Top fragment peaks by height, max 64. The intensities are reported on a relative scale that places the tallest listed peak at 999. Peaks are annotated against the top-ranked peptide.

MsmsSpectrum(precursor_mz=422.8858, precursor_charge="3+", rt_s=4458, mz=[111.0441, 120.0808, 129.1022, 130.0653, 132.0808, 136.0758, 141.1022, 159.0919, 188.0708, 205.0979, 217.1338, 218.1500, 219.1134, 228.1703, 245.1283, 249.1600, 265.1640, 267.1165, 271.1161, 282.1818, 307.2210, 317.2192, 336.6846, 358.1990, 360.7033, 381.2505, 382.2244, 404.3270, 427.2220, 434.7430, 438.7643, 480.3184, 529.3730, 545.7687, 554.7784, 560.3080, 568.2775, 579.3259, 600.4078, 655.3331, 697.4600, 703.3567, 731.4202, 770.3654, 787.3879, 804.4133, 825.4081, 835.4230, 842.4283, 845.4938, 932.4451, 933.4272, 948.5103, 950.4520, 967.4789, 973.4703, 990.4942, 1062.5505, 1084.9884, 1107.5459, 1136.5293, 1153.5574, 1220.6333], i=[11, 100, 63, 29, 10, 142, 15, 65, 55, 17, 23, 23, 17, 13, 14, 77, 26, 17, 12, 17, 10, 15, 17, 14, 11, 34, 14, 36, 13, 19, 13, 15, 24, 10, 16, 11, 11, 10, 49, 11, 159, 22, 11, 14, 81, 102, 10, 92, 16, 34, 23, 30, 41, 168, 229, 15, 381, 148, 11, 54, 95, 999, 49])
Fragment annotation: 205.0979: y1 | 703.3567: y5 | 990.4942: y7 | 1153.5574: y8 | 948.5103: b7 | 1062.5505: b8 | 842.4283: y6-NH3 | 973.4703: y7-NH3 | 1136.5293: y8-NH3 | 568.2775: y8-H2O(2+) | 249.1600: a2 | 136.0758: immonium Y | 159.0919: immonium W
Leading candidate: LYMRIRDNW
Reliability: near certain, 99%
Mods: none
Formula: C57H87N17O14S
Calculated monoisotopic mass: 1265.6339 Da
Precursor mass error: +1.3 ppm
Explained intensity: 52%

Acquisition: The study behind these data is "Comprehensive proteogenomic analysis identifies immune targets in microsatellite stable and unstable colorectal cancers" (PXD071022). The biological source of the sample is Homo sapiens. The sample: material: primary tumor tissue (colon); clinical group: colorectal adenocarcinoma; extract: HLA class I peptides (W6/32 immunoprecipitation). These are peptides measured without any protease digest. The mass spectrometer used for acquisition was Orbitrap Ascend.